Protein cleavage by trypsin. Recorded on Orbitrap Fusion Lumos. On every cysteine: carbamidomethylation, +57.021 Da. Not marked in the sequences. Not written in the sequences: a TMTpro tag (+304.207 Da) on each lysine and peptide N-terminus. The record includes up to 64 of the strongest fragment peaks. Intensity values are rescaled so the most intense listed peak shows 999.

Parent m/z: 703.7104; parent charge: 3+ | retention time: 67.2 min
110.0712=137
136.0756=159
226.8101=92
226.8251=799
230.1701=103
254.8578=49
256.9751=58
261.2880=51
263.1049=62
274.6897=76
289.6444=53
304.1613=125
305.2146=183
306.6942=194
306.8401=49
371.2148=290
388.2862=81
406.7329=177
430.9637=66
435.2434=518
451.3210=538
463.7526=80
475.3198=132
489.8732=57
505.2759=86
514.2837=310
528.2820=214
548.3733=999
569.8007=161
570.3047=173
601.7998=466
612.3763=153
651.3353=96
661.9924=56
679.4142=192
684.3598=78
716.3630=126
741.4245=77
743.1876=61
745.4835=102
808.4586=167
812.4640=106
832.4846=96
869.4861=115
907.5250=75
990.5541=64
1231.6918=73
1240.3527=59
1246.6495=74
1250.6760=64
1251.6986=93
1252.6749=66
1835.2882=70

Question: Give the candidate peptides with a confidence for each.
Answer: GLHEAGWM[Oxidation]VEMPK (confidence 99%)

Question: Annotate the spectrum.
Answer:
548.3733 y2
451.3210 y1
435.2434 b6^2
601.7998 b8^2
371.2148 b4^2
528.2820 b7^2
306.6942 b3^2
679.4142 y3
305.2146 tag ion
406.7329 b5^2
808.4586 y4
612.3763 b3
110.0712 H immonium
475.3198 b2
869.4861 b6
812.4640 b5
651.3353 b9^2
741.4245 b4
274.6897 y2^2
907.5250 y5